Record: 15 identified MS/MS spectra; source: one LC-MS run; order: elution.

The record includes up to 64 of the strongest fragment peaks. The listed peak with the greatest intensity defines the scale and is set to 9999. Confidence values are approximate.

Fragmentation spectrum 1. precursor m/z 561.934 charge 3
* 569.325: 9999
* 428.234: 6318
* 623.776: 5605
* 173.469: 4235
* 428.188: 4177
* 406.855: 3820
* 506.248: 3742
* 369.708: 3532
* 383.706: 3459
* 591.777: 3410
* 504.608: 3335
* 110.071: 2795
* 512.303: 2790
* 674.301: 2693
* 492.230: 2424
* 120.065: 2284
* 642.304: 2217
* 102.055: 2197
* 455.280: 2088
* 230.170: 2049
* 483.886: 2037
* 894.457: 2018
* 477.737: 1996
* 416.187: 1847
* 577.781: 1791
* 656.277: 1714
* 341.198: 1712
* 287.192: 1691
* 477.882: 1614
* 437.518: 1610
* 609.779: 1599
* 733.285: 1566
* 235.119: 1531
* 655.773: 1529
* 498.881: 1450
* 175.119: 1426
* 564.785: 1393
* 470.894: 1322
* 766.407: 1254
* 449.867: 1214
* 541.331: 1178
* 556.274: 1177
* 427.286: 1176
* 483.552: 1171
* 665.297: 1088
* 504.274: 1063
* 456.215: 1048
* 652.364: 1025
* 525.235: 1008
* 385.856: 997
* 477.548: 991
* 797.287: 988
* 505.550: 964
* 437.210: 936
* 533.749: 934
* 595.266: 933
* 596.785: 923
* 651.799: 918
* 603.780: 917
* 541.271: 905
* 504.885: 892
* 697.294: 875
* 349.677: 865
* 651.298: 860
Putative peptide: (+229.16)-M(+15.99)DPHGLNHQM(+15.99)SR - 0.85
Interpreted peaks:
175.119,y1
674.301,y5
596.785,y10(2+)
492.230,b2
894.457,y8-64
564.785,y10-64(2+)
428.234,b2-64
110.071,immonium H
230.170,cleaved tag

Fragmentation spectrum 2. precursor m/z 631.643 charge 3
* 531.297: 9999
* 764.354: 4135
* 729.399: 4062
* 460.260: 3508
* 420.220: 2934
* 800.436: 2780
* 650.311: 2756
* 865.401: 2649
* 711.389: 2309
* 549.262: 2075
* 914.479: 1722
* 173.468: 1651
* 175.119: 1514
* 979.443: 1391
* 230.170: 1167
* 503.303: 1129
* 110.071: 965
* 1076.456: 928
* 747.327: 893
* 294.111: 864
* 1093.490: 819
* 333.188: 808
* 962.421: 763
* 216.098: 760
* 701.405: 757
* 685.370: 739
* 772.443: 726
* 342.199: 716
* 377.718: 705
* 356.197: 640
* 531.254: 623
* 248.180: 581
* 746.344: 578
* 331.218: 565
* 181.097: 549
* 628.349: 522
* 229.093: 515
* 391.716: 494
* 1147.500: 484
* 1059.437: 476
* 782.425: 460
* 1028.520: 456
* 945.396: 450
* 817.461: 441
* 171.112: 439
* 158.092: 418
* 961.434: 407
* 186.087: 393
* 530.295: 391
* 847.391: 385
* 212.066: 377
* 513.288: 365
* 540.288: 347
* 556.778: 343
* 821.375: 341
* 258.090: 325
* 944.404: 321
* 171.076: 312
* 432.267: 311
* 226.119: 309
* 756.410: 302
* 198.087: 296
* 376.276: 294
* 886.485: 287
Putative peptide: (+229.16)-TEAPTANNTNTESSAR - 0.99
Interpreted peaks:
175.119,y1
333.188,y3
420.220,y4
549.262,y5
650.311,y6
764.354,y7
865.401,y8
979.443,y9
1093.490,y10
331.218,b1
460.260,b2
531.297,b3
628.349,b4
729.399,b5
800.436,b6
914.479,b7
1028.520,b8
158.092,y1-17
531.254,y5-18
746.344,y7-18
747.327,y7-17
847.391,y8-18
961.434,y9-18
962.421,y9-17
1076.456,y10-17
1147.500,y11-17
513.288,b3-18
711.389,b5-18
782.425,b6-18
432.267,a2
503.303,a3
701.405,a5
772.443,a6
886.485,a7
186.087,int AN
198.087,int NT-18
216.098,int NT
229.093,int NN
230.170,cleaved tag

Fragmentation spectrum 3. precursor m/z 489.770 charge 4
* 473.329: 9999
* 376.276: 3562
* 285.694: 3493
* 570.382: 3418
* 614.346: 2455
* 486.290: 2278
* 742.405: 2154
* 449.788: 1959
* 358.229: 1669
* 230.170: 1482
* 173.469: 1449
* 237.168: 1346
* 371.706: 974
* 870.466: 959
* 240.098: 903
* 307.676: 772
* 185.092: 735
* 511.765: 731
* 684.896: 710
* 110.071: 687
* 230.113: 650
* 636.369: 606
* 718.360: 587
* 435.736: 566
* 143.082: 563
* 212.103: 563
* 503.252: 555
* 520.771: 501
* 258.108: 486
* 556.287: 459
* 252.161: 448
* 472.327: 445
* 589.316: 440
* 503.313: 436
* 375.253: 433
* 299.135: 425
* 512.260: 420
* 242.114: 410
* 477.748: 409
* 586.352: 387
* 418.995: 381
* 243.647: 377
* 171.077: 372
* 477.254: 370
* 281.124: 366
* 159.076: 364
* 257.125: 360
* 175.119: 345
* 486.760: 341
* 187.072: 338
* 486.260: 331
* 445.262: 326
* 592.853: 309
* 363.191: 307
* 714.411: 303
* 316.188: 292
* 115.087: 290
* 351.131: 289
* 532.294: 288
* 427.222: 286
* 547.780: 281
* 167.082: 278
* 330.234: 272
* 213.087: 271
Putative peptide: (+229.16)-QQQQQTSAAADPPK(+229.16) - 0.99
Interpreted peaks:
376.276,y1
473.329,y2
237.168,y2(2+)
570.382,y3
285.694,y3(2+)
358.229,b1
486.290,b2
614.346,b3
742.405,b4
870.466,b5
330.234,a1
586.352,a3
714.411,a4
115.087,int AA-28
143.082,int AA
159.076,int SA
185.092,int DP-28
187.072,int AD
212.103,int QT-18
213.087,int DP
230.113,int QT
257.125,int QQ
258.108,int AAD
230.170,cleaved tag

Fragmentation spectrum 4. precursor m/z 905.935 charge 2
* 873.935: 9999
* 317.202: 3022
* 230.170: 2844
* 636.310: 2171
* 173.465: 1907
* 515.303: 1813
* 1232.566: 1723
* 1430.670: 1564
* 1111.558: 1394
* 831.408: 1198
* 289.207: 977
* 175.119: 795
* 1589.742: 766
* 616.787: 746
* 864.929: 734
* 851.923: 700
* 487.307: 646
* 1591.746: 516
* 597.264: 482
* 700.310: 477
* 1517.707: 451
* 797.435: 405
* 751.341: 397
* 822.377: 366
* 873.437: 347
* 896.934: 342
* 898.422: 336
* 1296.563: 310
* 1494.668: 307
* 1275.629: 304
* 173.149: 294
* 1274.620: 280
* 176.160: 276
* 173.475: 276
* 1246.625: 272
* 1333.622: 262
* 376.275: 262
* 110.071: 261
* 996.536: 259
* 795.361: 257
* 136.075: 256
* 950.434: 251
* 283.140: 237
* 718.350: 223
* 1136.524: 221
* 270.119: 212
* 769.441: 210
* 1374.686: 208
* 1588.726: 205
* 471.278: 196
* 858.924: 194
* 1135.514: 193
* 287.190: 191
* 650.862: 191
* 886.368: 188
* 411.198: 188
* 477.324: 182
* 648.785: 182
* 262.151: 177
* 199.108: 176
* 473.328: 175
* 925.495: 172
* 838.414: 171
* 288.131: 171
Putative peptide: (+229.16)-SPTPGQQADYQM(+15.99)SR - 0.99
Interpreted peaks:
175.119,y1
262.151,y2
700.310,y5
886.368,y7
1296.563,y11
648.785,y11(2+)
1494.668,y13
317.202,b1
515.303,b3
797.435,b6
925.495,b7
996.536,b8
1111.558,b9
1274.620,b10
636.310,y5-64
751.341,y6-64
822.377,y7-64
950.434,y8-64
1135.514,y10-64
1232.566,y11-64
616.787,y11-64(2+)
1430.670,y13-64
289.207,a1
487.307,a3
769.441,a6
1246.625,a10
873.935,parent-64(2+)
896.934,parent-18(2+)
283.140,int PGQ
411.198,int PGQQ
597.264,int PGQQAD
136.075,immonium Y
230.170,cleaved tag
1136.524,y10-64 M+1
1275.629,b10 M+1

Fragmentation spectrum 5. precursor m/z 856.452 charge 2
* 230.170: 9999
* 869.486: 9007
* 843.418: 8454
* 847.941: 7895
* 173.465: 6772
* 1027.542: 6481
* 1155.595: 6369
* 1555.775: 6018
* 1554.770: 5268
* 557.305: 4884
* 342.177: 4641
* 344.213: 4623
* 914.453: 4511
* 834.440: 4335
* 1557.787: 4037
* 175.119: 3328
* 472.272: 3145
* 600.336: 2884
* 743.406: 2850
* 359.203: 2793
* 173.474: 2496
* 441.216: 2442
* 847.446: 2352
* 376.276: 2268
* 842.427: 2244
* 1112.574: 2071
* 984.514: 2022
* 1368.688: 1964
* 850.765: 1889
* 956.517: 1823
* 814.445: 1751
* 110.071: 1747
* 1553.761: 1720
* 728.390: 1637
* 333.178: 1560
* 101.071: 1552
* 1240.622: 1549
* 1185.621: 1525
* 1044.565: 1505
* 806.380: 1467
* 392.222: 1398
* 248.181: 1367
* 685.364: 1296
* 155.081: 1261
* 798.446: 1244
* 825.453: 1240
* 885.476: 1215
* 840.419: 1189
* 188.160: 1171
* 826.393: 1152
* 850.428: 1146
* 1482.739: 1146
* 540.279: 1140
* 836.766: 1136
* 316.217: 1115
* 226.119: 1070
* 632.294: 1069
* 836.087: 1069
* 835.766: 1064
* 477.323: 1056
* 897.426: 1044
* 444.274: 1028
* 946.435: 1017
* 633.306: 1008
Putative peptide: (+229.16)-NQQQDALQPTPSR - 0.99
Interpreted peaks:
175.119,y1
359.203,y3
557.305,y5
685.364,y6
798.446,y7
869.486,y8
984.514,y9
1112.574,y10
1240.622,y11
1368.688,y12
344.213,b1
472.272,b2
600.336,b3
728.390,b4
843.418,b5
914.453,b6
1027.542,b7
1155.595,b8
342.177,y3-17
540.279,y5-17
826.393,b5-17
897.426,b6-17
316.217,a1
444.274,a2
847.446,parent-18(2+)
847.941,parent-17(2+)
226.119,int QP
101.071,immonium Q
230.170,cleaved tag

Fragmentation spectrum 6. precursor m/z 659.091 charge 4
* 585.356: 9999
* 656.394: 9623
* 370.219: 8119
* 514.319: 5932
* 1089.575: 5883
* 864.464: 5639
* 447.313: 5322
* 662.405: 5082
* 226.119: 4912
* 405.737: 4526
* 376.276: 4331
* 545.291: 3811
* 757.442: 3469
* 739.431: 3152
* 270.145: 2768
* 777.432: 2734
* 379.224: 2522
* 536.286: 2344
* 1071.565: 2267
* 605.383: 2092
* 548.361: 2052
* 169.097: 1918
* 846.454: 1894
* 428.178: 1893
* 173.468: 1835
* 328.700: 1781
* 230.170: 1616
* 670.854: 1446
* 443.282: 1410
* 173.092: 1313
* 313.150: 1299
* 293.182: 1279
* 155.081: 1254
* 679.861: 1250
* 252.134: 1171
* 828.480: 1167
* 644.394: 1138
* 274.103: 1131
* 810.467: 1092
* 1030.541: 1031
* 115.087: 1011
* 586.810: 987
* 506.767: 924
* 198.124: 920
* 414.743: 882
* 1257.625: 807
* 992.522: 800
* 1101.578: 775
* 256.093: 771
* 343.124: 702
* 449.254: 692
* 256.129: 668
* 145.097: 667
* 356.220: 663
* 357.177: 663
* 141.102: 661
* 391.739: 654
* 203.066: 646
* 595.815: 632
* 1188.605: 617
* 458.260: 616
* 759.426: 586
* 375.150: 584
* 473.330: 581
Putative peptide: (+229.16)-AAAAAATASDASSPATPQSDGGTAK(+229.16) - 0.99
Interpreted peaks:
376.276,y1
447.313,y2
548.361,y3
605.383,y4
662.405,y5
777.432,y6
864.464,y7
992.522,y8
1089.575,y9
545.291,y9(2+)
595.815,y10(2+)
679.861,y12(2+)
443.282,b3
514.319,b4
585.356,b5
656.394,b6
757.442,b7
828.480,b8
1030.541,b10
1101.578,b11
1188.605,b12
644.394,y5-18
759.426,y6-18
846.454,y7-18
1071.565,y9-18
536.286,y9-18(2+)
586.810,y10-18(2+)
670.854,y12-18(2+)
739.431,b7-18
810.467,b8-18
1257.625,b13-18
141.102,int PA-28
145.097,int AT-28
155.081,int AT-18
169.097,int PA
173.092,int AT
198.124,int PQ-28
203.066,int SD
226.119,int PQ
252.134,int PAT-18
256.093,int ASD-18
256.129,int SPA
270.145,int PAT
274.103,int ASD
313.150,int PQS
357.177,int SPAT
375.150,int TASD
428.178,int PQSD
230.170,cleaved tag

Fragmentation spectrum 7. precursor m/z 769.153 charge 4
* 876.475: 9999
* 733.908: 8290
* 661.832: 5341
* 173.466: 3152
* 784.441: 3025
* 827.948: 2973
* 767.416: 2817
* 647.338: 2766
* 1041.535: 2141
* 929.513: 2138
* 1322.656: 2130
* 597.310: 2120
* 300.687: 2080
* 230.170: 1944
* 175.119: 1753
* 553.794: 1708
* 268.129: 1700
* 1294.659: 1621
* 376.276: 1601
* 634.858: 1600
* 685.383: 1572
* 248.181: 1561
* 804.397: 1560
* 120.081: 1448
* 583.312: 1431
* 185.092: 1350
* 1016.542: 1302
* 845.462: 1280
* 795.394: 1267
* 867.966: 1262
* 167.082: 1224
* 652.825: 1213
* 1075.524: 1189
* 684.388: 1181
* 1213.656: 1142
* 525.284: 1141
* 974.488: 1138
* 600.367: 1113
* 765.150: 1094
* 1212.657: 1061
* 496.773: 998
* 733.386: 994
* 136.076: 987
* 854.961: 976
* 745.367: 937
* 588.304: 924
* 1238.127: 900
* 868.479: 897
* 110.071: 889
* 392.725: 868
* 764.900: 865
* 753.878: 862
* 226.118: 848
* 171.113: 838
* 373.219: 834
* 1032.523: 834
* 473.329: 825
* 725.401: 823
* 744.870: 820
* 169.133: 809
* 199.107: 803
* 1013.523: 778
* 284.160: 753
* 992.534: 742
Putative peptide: (+229.16)-RVDSGTFGGSEPSTPTSVANIPGTRPTR - 0.99
Interpreted peaks:
175.119,y1
373.219,y3
784.441,y7
392.725,y7(2+)
634.858,y12(2+)
685.383,y13(2+)
733.908,y14(2+)
827.948,y16(2+)
876.475,y17(2+)
1041.535,y21(2+)
600.367,b3
300.687,b3(2+)
845.462,b6
992.534,b7
496.773,b7(2+)
525.284,b8(2+)
553.794,b9(2+)
597.310,b10(2+)
1322.656,b11
661.832,b11(2+)
753.878,b13(2+)
804.397,b14(2+)
767.416,y7-17
725.401,y14-17(2+)
867.966,y17-17(2+)
1032.523,b8-17
588.304,b10-18(2+)
652.825,b11-18(2+)
744.870,b13-18(2+)
745.367,b13-17(2+)
795.394,b14-18(2+)
1294.659,a11
764.900,parent-17(4+)
167.082,int PS-18
171.113,int VA
185.092,int PS
199.107,int TP
120.081,immonium F
230.170,cleaved tag
765.150,parent-17(4+) M+1

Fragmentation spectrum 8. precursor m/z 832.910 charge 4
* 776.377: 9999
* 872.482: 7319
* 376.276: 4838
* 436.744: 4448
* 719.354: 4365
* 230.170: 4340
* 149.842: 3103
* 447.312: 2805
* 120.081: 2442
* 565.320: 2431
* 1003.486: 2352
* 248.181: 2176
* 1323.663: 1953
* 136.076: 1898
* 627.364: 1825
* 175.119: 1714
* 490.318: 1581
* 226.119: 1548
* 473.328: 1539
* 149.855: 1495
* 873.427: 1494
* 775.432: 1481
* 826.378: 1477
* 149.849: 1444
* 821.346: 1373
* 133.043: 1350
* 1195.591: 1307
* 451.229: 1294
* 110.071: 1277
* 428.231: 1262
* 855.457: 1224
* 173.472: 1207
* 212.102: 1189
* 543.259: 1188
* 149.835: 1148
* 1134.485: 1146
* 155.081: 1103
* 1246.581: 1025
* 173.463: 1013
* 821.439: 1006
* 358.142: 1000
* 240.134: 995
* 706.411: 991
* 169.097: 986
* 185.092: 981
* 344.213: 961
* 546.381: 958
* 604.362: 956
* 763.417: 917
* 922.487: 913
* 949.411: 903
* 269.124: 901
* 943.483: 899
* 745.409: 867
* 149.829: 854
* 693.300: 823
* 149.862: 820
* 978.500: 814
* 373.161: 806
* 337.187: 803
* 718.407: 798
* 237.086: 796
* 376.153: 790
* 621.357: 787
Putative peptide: (+229.16)-GGPYDGPPPQQPPYGQYDQGGAPGNNNK(+229.16) - 0.90
Interpreted peaks:
376.276,y1
490.318,y2
604.362,y3
718.407,y4
775.432,y5
872.482,y6
436.744,y6(2+)
1003.486,y17(2+)
344.213,b2
719.354,b5
776.377,b6
873.427,b7
1195.591,b10
1323.663,b11
855.457,y6-17
428.231,y6-17(2+)
155.081,int GP
169.097,int AP
226.119,int PQ
269.124,int PGN
376.153,int PYD
451.229,int PPQQ
543.259,int PPYGQ
136.076,immonium Y
230.170,cleaved tag

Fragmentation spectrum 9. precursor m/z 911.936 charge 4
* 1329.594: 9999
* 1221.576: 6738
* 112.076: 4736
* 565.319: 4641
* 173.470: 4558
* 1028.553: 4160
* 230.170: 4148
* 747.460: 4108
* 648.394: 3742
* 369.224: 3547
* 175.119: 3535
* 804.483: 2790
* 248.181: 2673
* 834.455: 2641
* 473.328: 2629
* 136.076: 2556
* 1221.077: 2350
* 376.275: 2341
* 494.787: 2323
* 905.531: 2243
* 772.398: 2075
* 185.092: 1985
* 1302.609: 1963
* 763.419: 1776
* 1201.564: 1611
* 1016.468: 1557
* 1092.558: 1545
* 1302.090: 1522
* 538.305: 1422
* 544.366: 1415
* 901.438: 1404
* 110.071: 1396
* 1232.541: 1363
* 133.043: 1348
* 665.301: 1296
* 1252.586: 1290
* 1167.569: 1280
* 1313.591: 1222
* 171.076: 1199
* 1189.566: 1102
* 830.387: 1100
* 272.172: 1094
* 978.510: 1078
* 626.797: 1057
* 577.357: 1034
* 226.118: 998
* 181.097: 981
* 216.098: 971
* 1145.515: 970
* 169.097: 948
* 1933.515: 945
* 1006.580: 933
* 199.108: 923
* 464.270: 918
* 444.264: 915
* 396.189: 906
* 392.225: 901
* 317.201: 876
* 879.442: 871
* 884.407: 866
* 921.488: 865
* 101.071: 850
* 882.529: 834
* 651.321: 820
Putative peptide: (+229.16)-VFTAVGTTSTSSPSTSQSSSSVPSEDESTSQPPR - 0.90
Interpreted peaks:
175.119,y1
272.172,y2
369.224,y3
772.398,y7
901.438,y8
1016.468,y9
1145.515,y10
1232.541,y11
1329.594,y12
665.301,y12(2+)
577.357,b3
648.394,b4
747.460,b5
804.483,b6
905.531,b7
1006.580,b8
884.407,y8-17
101.071,immonium Q
230.170,cleaved tag

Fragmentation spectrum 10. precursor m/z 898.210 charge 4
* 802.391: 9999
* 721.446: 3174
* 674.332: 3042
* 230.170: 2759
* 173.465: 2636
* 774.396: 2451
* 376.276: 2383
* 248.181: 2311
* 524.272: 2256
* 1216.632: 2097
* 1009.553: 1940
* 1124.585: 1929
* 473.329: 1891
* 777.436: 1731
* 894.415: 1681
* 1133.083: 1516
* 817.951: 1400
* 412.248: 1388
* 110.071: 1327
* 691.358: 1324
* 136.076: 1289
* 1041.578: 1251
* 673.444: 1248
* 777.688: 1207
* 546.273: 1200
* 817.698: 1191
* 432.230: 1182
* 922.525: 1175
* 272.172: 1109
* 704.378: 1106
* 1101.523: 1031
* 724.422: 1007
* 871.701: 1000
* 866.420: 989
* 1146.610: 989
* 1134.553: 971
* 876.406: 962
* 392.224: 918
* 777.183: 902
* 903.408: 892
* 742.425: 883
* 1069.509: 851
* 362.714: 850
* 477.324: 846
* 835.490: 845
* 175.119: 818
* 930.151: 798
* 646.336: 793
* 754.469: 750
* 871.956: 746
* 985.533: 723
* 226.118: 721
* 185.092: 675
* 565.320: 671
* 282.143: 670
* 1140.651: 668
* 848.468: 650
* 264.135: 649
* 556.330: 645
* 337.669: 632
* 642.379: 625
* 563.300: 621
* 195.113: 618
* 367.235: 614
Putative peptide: (+229.16)-SDNQQPPSIEPTSNTTTITTTHSSNPFTK(+229.16) - 0.90
Interpreted peaks:
376.276,y1
477.324,y2
721.446,y4
835.490,y5
922.525,y6
1009.553,y7
1146.610,y8
1133.083,y19(2+)
930.151,y24(3+)
432.230,b2
546.273,b3
674.332,b4
802.391,b5
646.336,a4
774.396,a5
264.135,int PPS-18
282.143,int PPS
524.272,int PPSIE
110.071,immonium H
230.170,cleaved tag

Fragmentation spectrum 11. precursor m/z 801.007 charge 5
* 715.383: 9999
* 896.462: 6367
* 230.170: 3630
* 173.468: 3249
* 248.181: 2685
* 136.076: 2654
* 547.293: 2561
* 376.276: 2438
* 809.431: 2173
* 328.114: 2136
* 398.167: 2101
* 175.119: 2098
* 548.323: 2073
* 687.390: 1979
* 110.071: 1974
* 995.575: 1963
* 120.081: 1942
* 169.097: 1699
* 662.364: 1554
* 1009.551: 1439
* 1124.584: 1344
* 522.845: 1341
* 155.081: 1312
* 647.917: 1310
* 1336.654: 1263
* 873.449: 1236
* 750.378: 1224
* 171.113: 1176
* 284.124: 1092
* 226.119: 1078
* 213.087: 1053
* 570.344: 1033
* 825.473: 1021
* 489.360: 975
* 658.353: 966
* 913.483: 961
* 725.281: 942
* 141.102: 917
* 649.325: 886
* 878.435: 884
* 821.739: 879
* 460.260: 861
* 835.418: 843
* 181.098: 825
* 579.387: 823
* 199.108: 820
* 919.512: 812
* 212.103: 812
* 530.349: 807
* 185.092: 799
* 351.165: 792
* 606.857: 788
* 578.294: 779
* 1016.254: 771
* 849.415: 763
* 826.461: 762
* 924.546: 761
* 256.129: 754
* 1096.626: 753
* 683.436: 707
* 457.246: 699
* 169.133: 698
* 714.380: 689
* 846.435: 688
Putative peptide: (+229.16)-TESPAPTSTATPDK(+229.16)PASVAPGENPDDISFNPYIR - 0.90
Interpreted peaks:
175.119,y1
548.323,y4
662.364,y5
809.431,y6
896.462,y7
1009.551,y8
1124.584,y9
1336.654,y11
460.260,b2
547.293,b3
715.383,b5
913.483,b7
687.390,a5
226.119,int APG
256.129,int SPA
284.124,int PGE
328.114,int PDD
398.167,int PGEN
570.344,int PDK(+229.16)
825.473,int PDK(+229.16)PAS
120.081,immonium F
136.076,immonium Y
230.170,cleaved tag

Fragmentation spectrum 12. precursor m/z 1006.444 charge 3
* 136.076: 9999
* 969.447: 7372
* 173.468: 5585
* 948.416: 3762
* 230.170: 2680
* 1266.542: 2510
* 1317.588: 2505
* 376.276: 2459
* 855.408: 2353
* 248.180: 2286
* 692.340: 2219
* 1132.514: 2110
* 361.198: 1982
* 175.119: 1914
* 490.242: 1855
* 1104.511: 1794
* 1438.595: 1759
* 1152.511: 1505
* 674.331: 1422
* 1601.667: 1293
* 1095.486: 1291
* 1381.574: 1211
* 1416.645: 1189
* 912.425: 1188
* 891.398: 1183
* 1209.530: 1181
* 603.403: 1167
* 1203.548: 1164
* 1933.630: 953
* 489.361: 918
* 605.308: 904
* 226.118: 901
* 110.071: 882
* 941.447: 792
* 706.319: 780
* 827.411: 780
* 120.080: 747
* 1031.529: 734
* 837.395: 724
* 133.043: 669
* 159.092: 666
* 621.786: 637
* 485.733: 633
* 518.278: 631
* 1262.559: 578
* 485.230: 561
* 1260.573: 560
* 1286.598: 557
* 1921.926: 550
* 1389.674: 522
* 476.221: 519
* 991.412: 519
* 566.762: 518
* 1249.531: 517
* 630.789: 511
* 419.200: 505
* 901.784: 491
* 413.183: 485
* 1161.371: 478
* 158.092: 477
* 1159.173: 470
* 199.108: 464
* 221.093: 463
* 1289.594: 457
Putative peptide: (+229.16)-GGSSSSYGGYAGGVYGDGGGFGGQTDEWR - 0.99
Interpreted peaks:
175.119,y1
361.198,y2
490.242,y3
706.319,y5
891.398,y7
948.416,y8
1095.486,y9
1152.511,y10
1209.530,y11
1266.542,y12
1381.574,y13
1438.595,y14
1601.667,y15
518.278,b4
605.308,b5
692.340,b6
855.408,b7
912.425,b8
969.447,b9
1132.514,b10
1203.548,b11
1260.573,b12
1317.588,b13
1416.645,b14
158.092,y1-17
1249.531,y12-17
674.331,b6-18
837.395,b7-18
827.411,a7
941.447,a9
1104.511,a10
1289.594,a13
221.093,int YG
120.080,immonium F
136.076,immonium Y
159.092,immonium W
230.170,cleaved tag

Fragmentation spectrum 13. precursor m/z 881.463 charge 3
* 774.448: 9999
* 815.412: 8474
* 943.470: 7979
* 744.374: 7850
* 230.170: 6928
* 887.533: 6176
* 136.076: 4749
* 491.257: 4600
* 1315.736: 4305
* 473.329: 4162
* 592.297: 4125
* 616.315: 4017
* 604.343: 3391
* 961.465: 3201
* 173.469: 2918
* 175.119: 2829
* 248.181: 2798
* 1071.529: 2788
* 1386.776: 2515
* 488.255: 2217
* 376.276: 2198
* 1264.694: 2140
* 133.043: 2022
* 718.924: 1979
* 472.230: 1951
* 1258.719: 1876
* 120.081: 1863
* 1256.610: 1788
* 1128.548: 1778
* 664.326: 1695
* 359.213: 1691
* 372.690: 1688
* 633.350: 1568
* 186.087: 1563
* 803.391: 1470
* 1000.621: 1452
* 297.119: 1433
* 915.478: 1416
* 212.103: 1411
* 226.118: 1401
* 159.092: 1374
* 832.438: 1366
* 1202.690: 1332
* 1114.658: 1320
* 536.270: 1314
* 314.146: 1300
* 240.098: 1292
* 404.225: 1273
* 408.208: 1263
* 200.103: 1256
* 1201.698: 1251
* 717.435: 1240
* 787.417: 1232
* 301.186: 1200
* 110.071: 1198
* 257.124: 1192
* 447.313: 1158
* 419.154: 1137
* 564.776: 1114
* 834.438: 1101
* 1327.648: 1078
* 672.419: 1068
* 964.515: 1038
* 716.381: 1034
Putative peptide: (+229.16)-EEQQAQQGQAGGSNLLGLISGTAR - 0.99
Interpreted peaks:
175.119,y1
404.225,y4
491.257,y5
604.343,y6
774.448,y8
887.533,y9
1000.621,y10
1114.658,y11
1201.698,y12
1258.719,y13
1315.736,y14
1386.776,y15
359.213,b1
488.255,b2
616.315,b3
744.374,b4
815.412,b5
943.470,b6
1071.529,b7
1128.548,b8
1256.610,b9
1327.648,b10
716.381,a4
787.417,a5
915.478,a6
186.087,int QG
200.103,int QA
257.124,int QQ
314.146,int QQG
230.170,cleaved tag

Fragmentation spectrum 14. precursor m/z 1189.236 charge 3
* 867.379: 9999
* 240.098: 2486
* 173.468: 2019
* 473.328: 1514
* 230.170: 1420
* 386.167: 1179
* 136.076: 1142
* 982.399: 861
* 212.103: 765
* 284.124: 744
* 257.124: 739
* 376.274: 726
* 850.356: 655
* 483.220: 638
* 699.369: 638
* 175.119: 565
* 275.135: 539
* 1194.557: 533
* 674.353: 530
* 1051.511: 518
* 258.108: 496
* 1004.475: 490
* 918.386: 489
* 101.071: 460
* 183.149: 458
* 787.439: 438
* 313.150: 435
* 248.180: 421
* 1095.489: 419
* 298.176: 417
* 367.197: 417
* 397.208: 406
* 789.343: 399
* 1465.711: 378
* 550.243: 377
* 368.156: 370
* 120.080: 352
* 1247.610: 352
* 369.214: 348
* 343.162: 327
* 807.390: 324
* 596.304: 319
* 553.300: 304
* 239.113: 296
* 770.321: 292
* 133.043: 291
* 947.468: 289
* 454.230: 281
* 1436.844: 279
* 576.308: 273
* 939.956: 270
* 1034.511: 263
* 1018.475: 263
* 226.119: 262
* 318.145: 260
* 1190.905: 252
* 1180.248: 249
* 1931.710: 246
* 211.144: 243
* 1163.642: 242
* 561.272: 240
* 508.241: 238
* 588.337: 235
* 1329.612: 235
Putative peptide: (+42.01)-SQQPLSSSVQPADIYGGDEVSALVLDPGYC(+57.02)NTR - 0.90
Interpreted peaks:
175.119,y1
550.243,y4
770.321,y6
867.379,y7
982.399,y8
1095.489,y9
1194.557,y10
1465.711,y13
258.108,b2
386.167,b3
483.220,b4
596.304,b5
850.356,y7-17
240.098,b2-18
368.156,b3-18
183.149,int PL-28
211.144,int PL
226.119,int QP
257.124,int QQ
284.124,int PAD
298.176,int PLS
318.145,int PGY
397.208,int PADI
101.071,immonium Q
133.043,immonium C(cam)
136.076,immonium Y

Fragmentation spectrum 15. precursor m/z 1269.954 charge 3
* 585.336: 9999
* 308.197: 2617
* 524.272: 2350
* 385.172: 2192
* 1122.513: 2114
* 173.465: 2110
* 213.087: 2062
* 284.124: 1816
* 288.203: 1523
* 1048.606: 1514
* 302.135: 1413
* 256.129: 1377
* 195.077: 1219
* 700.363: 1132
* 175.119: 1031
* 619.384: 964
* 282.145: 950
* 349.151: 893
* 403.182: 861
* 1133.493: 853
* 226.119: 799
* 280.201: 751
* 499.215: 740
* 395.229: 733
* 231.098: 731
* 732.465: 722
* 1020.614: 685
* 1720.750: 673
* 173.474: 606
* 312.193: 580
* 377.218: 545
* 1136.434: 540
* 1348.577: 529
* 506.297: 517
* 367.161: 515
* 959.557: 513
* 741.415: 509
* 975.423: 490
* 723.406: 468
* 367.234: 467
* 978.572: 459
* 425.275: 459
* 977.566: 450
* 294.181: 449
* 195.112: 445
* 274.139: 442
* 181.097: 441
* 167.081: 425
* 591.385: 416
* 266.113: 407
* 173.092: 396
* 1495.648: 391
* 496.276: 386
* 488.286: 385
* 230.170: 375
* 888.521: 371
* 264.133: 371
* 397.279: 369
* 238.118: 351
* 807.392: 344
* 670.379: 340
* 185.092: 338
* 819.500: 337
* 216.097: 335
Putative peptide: (+42.01)-STATNPPIPTILSSAAPPSIEPQFSQGTC(+57.02)DDPAELR - 0.90
Interpreted peaks:
175.119,y1
288.203,y2
488.286,y4
585.336,y5
700.363,y6
975.423,y8
1133.493,y10
1348.577,y12
1495.648,y13
1720.750,y15
1122.513,y20(2+)
231.098,b2
302.135,b3
403.182,b4
213.087,b2-18
284.124,b3-18
385.172,b4-18
499.215,b5-18
807.392,b8-17
274.139,a3
167.081,int PS-18
173.092,int TA
185.092,int PS
195.112,int PP
216.097,int TN
226.119,int PQ
264.133,int PPS-18
282.145,int PPS
294.181,int IPT-18
308.197,int PPI
312.193,int IPT
395.229,int PPSI
425.275,int IPTI
506.297,int PPIPT
524.272,int PPSIE
619.384,int PPIPTI

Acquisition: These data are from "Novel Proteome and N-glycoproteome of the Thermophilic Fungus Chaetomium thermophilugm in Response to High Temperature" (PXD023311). The analysed material came from Thermochaetoides thermophila. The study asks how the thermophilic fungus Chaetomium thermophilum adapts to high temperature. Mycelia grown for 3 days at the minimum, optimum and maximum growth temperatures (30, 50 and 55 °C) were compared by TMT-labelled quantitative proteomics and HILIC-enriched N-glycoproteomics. Conditions of this sample: strain: CGMCC 3.17990; material: mycelium; medium: CCM medium; time: 3 days growth; temperature: 30, 50 and 55 °C mixed in one TMT set; fraction: 4. The digestion used trypsin. Recorded with HCD fragmentation (instrument: Q Exactive Plus).